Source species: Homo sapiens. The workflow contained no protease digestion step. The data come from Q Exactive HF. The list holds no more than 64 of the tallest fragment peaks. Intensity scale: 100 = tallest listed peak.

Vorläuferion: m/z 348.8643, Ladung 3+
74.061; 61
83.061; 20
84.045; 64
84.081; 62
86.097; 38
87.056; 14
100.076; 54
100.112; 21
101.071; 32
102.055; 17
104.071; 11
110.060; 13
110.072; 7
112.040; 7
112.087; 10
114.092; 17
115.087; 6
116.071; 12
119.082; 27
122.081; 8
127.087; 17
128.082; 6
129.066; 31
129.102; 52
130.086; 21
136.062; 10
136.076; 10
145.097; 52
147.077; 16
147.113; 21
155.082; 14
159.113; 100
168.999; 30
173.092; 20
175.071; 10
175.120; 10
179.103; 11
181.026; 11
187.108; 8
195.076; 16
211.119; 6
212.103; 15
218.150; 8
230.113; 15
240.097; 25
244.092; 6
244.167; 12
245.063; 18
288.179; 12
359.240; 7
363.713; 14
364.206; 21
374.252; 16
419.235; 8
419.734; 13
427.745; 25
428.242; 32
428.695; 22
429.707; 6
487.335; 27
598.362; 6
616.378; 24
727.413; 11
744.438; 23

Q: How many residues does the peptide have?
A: Length: 9 residues.

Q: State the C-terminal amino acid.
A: K, that is, lysine.

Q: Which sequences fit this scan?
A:
#1 ATQQELRAK, probability 99%

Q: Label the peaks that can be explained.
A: 74.061 y1²⁺; 84.045 imm(E-H2O); 84.081 imm(K-NH3); 86.097 imm(L/I); 101.071 imm(Q); 102.055 imm(E); 112.087 imm(R-NH3); 129.102 y1-H2O; 130.086 y1-NH3; 145.097 a2; 147.113 y1; 155.082 b2-H2O; 173.092 b2; 218.150 y2; 363.713 y6-H2O²⁺; 364.206 y6-NH3²⁺; 374.252 y3; 427.745 y7-H2O²⁺; 428.242 y7-NH3²⁺; 487.335 y4; 598.362 y5-H2O; 616.378 y5; 727.413 y6-NH3; 744.438 y6

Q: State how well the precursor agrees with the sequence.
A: Calculated m/z: 348.8647; error: -1.2 ppm.

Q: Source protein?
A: Myosin-11 (MYH11, P35749), residues 1163 to 1171.